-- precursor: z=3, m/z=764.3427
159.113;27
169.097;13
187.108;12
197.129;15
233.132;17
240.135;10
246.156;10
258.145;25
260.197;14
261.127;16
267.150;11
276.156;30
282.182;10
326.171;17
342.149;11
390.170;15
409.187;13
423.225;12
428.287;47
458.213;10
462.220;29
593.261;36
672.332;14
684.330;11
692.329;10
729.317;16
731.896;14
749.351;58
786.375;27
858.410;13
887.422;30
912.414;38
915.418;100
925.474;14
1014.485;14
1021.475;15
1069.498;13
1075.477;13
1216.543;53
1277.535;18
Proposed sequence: SVAREENEVSDYYGVMGEEK
Confidence in the match: 0.99
Modifications: none | Formula: C96H147N25O38S | Calculated monoisotopic mass: 2290.0060 Da | Precursor mass error: +0.1 ppm | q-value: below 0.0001 | Neutral mass: 2290.006 Da | Order taken from the database: S1-V2, R4-E6, S10-D11, G17-E18, E19-K20
Interpreted peaks:
276.16 → y2
462.22 → y4
593.26 → y5
692.33 → y6
749.35 → y7
912.41 → y8
1075.48 → y9
1277.54 → y11
187.11 → b2
258.15 → b3
672.33 → b6
786.38 → b7
915.42 → b8
458.21 → b8^2+
1014.49 → b9
1216.54 → b11
169.10 → b2-18
240.14 → b3-18
159.11 → a2
887.42 → a8

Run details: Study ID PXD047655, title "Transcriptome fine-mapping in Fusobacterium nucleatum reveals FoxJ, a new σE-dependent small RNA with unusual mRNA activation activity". The origin of the sample is Fusobacterium nucleatum subsp. nucleatum ATCC 23726. Gel band excision with in-gel trypsin digestion, or reduction/alkylation, acetone precipitation, Lys-C/trypsin digestion of total protein; nanoLC-MS/MS on Orbitrap Fusion ETD with EASY-nLC 1000; MaxQuant label-free quantification. Conditions of this sample: strain: ATCC 23726; material: cells; genome: NZ_CP028109.1. Proteins were digested with trypsin. Spectra were recorded on Orbitrap Fusion using HCD fragmentation.